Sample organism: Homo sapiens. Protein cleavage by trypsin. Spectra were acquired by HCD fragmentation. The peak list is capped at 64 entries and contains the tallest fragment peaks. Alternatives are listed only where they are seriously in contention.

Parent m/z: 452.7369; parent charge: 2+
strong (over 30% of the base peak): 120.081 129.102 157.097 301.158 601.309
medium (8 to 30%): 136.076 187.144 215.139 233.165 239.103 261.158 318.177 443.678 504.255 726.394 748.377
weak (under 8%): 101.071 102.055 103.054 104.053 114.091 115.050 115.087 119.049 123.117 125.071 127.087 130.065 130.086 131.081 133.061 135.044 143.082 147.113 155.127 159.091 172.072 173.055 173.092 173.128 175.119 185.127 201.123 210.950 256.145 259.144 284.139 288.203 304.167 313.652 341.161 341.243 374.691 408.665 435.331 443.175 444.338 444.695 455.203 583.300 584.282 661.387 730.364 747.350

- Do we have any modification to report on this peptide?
  Yes. To report: carbamylation on the N-terminus.

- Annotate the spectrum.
  - y1, 147.113
- y2, 261.158
- y3, 318.177
- y4, 504.255
- y5, 601.309
- y5²⁺, 301.158
- y6, 748.377
- y6²⁺, 374.691
- b1, 157.097
- b2, 304.167
- y1-NH3, 130.086
- y5-NH3, 584.282
- a1, 129.102
- int. GN, 172.072
- int. PW-CO, 256.145
- int. PW, 284.139
- int. PWG, 341.161
- int. PWGN, 455.203
- immonium F, 120.081
- immonium W, 159.091

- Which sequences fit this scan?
  1) (+43.01)-LFPWGNK | 0.99